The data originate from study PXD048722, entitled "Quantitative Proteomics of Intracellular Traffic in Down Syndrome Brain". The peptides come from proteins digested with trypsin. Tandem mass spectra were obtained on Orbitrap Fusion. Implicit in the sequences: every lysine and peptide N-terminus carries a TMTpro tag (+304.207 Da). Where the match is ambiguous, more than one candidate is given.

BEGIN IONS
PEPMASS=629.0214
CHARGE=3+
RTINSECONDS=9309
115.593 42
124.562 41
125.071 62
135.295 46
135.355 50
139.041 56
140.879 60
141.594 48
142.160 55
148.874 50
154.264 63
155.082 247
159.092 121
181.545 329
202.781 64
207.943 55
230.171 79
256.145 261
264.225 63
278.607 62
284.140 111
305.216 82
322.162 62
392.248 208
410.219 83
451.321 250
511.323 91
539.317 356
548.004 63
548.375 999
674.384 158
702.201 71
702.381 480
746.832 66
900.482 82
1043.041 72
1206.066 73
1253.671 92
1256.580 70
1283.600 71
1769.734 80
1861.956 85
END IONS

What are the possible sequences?
SFYPTPGPWPK
Confidence: very high

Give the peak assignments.
548.375 → y2+
702.381 → b3+
539.317 → b2+
256.145 → int PW-CO
451.321 → y1+
155.082 → int PG
392.248 → b1+
674.384 → a3+
159.092 → imm(W)
284.140 → int PW
511.323 → a2+
305.216 → intact tag
900.482 → b5+